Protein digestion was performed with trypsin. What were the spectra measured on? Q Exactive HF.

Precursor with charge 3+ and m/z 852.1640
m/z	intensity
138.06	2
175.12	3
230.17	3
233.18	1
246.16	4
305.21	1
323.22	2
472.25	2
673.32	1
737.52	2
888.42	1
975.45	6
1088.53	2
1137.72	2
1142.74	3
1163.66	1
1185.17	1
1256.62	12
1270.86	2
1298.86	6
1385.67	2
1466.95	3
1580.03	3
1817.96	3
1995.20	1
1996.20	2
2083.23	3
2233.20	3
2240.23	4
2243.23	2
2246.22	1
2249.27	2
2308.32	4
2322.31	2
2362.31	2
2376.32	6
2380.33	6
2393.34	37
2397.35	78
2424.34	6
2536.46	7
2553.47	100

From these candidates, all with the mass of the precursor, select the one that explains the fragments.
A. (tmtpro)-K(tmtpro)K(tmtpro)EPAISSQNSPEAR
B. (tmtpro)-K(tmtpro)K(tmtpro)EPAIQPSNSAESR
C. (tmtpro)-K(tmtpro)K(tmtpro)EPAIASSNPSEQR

Option A.

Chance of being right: 0.99
Ions assigned:
175.12	y1
246.16	y2
305.21	intact tag
472.25	y4
673.32	y6
737.52	b1
888.42	y8
975.45	y9
1088.53	y10
1256.62	y12
1270.86	a3
1298.86	b3
1385.67	y13
1466.95	b5
1580.03	b6
1817.96	y14
1996.20	b10
2083.23	b11